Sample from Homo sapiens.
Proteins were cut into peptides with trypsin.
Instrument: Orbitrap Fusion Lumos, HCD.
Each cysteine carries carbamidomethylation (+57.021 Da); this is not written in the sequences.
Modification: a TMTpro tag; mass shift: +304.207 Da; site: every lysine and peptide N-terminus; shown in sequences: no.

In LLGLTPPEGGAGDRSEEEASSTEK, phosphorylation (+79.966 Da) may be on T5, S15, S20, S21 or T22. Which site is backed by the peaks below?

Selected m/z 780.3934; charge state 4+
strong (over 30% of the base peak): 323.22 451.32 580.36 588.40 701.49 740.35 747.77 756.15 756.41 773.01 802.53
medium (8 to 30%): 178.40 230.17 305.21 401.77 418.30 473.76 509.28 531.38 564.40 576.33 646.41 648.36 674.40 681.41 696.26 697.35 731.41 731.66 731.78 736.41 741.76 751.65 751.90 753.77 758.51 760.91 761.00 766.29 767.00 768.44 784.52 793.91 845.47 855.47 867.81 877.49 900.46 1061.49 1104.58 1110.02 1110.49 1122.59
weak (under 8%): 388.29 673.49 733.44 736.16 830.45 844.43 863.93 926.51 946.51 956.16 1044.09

The modification sits at S15, so the peptide is LLGLTPPEGGAGDRS(ph)EEEASSTEK. The site that agrees with y5 at 855.47 and y6 at 926.51 is S15 and not S20. Localization to S15 is in line with y4 at 768.44, y5 at 855.47 and y6 at 926.51; localization to S21 is not. When tested against y3 at 681.41, y4 at 768.44 and y5 at 855.47, the placement at S15 holds and the placement at T22 does not.

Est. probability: 0.98
Peak annotations: [(451.32, "y1"), (580.36, "y2"), (681.41, "y3"), (768.44, "y4"), (855.47, "y5"), (926.51, "y6"), (1110.49, "y18^2+"), (773.01, "y19^3+"), (418.30, "b1"), (531.38, "b2"), (588.40, "b3"), (701.49, "b4"), (802.53, "b5"), (1061.49, "y18-H3PO4^2+"), (1110.02, "y19-H3PO4^2+"), (784.52, "b5-H2O"), (673.49, "a4"), (305.21, "intact tag")]